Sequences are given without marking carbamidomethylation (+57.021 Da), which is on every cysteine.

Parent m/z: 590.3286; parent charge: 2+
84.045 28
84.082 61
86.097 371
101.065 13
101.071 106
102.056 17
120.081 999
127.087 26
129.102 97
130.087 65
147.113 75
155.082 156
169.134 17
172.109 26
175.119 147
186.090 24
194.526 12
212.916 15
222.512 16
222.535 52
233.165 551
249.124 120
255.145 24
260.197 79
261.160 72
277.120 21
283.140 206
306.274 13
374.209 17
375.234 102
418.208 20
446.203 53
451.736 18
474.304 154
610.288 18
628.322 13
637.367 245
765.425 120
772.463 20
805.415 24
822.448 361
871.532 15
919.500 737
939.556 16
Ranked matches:
1. FLPGQYVSIR | very strong, 99%
PTMs: none; Molecular formula: C56H86N14O14; Calculated mass: 1178.6448 Da; Mass error: -1.8 ppm; Share of listed intensity explained: 84%; Cleavages seen: 7 of 9; Measured neutral mass: 1178.643 Da; Order not fixed by the main ion series: F1-L2, S8-I9
Peak labels: 84.045: imm. Q-NH3; 86.097: imm. L/I; 101.071: imm. Q; 120.081: imm. F; 127.087: internal PG-CO; 155.082: internal PG; 175.119: y1+; 233.165: a2+; 261.160: b2+; 283.140: internal PGQ; 374.209: y6-H2O++; 375.234: y3+; 446.203: internal PGQY; 451.736: y8-NH3++; 474.304: y4+; 637.367: y5+; 765.425: y6+; 822.448: y7+; 919.500: y8+

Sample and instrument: Origin (species): Verticillium dahliae JR2. The sample: strain: JR2; material: mycelium; medium: potato dextrose medium; time: 5 days growth; extract: GFP-Trap pull-down eluate. Cleaved with trypsin. What were the spectra measured on? Q Exactive HF. Fragment peaks have been charge-reduced to 1+ wherever their charge could be determined.